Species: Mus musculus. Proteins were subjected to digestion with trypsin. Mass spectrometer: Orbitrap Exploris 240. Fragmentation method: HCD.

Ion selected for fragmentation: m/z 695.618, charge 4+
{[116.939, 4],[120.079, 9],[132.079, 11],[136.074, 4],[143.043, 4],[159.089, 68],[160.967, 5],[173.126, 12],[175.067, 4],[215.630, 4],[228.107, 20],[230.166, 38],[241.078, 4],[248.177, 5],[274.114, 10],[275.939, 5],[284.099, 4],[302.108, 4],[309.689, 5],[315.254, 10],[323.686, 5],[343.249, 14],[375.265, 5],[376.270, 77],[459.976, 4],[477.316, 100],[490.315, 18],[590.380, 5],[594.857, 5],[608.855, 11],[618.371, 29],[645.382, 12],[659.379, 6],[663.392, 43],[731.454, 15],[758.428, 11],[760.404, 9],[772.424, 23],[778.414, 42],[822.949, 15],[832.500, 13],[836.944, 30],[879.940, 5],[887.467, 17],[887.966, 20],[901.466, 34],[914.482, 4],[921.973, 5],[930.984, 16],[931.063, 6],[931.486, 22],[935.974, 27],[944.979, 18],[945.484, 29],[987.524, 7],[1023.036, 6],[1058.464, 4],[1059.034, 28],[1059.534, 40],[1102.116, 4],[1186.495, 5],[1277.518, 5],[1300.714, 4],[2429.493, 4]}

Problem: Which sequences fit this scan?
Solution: (tmt)-LFQLTVERTPEEESIDWTK(tmt) (confident, 99%)

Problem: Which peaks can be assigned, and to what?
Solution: y1 at 376.270, y2 at 477.316, y3 at 663.392, y4 at 778.414, b1 at 343.249, b2 at 490.315, b3 at 618.371, b4 at 731.454, b5 at 832.500, b8 2+ at 608.855, b9 2+ at 659.379, b11 2+ at 772.424, b12 2+ at 836.944, b13 2+ at 901.466, b14 2+ at 944.979, b16 2+ at 1059.034, y3-H2O at 645.382, y3-NH3 2+ at 323.686, y4-H2O at 760.404, b9-NH3 at 1300.714, b14-H2O 2+ at 935.974, a1 at 315.254, a3 at 590.380, int(DW-CO) at 274.114, int(DW) at 302.108, imm(F) at 120.079, imm(W) at 159.089, intact tag at 230.166, b14 2+ M+1 at 945.484, b16 2+ M+1 at 1059.534

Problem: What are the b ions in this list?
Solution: b1, b2, b3, b4, b5, b8, b9, b11, b12, b13, b14 and b16.

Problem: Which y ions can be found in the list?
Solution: y1, y2, y3 and y4.

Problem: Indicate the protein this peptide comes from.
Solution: Vesicular integral-membrane protein VIP36 (Lman2, Q9DBH5), residues 275 to 293.

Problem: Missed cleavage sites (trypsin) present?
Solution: Yes: after R8 (1 in all).